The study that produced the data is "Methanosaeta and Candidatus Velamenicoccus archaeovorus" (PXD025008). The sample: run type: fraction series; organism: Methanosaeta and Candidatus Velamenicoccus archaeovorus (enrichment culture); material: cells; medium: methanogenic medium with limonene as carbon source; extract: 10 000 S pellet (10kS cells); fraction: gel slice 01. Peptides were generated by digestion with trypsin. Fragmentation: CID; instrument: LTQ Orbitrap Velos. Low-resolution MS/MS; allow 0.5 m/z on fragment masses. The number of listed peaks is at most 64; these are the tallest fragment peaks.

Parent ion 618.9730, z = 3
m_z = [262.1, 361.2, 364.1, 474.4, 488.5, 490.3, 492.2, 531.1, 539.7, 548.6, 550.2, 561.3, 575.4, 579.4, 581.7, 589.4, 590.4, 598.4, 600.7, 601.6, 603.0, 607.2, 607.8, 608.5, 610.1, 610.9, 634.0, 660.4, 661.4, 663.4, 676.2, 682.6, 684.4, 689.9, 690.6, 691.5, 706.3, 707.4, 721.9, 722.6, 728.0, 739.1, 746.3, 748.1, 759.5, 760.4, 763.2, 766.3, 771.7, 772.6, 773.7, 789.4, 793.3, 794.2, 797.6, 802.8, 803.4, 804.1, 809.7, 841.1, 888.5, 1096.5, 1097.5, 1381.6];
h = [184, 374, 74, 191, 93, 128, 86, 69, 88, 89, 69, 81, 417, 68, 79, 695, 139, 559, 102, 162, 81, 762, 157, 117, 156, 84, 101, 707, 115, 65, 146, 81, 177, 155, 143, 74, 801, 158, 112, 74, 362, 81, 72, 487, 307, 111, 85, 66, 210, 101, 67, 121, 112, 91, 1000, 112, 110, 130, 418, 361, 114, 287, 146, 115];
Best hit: SYIQDVSSSEVADLVSR
Certainty: firm
Close rivals: n/a
Monoisotopic mass: 1853.9007 Da
Precursor mass error: -1.9 ppm
Matched intensity: 68%
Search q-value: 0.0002
Residues the ladder does not order: S1-Y2
Fragment annotation: 262.1 -> y2 | 361.2 -> y3 | 474.4 -> y4 | 589.4 -> y5 | 660.4 -> y6 | 759.5 -> y7 | 888.5 -> y8 | 488.5 -> y9 2+ | 575.4 -> y11 2+ | 746.3 -> y14 2+ | 802.8 -> y15 2+ | 364.1 -> b3 | 492.2 -> b4 | 607.2 -> b5 | 706.3 -> b6 | 793.3 -> b7 | 1096.5 -> b10 | 548.6 -> b10 2+ | 598.4 -> b11 2+ | 634.0 -> b12 2+ | 1381.6 -> b13 | 748.1 -> b14 2+ | 797.6 -> b15 2+ | 841.1 -> b16 2+ | 539.7 -> b10-H2O 2+ | 682.6 -> y13 2+ or b13-H2O 2+ | 590.4 -> y5 M+1 | 661.4 -> y6 M+1 | 707.4 -> b6 M+1 | 760.4 -> y7 M+1 | 1097.5 -> b10 M+1